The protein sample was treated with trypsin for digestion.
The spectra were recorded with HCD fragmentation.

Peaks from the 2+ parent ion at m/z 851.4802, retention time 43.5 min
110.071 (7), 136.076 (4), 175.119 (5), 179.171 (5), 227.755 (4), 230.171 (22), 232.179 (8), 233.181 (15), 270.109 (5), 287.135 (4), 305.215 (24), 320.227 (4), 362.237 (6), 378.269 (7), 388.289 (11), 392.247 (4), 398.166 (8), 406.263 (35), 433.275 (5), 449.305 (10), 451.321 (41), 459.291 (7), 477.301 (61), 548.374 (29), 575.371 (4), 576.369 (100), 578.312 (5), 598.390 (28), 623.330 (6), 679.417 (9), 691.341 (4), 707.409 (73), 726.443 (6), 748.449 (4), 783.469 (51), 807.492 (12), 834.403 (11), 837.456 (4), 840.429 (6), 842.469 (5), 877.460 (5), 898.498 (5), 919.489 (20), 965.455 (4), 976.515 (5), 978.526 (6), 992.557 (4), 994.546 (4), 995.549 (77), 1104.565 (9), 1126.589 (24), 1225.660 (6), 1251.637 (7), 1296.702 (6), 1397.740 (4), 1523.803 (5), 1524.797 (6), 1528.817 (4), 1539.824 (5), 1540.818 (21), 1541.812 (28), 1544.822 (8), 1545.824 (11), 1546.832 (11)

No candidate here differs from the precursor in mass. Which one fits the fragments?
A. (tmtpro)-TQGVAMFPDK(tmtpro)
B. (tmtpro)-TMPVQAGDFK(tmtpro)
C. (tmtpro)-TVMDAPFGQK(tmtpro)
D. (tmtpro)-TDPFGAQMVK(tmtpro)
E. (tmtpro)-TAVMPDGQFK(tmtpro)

Candidate E: (tmtpro)-TAVMPDGQFK(tmtpro). b and y ions with a match: 4 for A, 6 for B, 6 for C, 4 for D and 17 for E.

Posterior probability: 0.99
Identified fragments: internal-PDG = 270.109, whole tag = 305.215, a1 = 378.269, internal-PDGQ = 398.166, b1 = 406.263, a2 = 449.305, y1 = 451.321, b2-H2O = 459.291, b2 = 477.301, a3 = 548.374, b3 = 576.369, y2 = 598.390, a4 = 679.417, b4 = 707.409, y3 = 726.443, y4 = 783.469, prec-H2O^2+ = 842.469, y5 = 898.498, b6 = 919.489, b7 = 976.515, y6-NH3 = 978.526, y6 = 995.549, b8 = 1104.565, y7 = 1126.589, y8 = 1225.660, b9 = 1251.637, y9 = 1296.702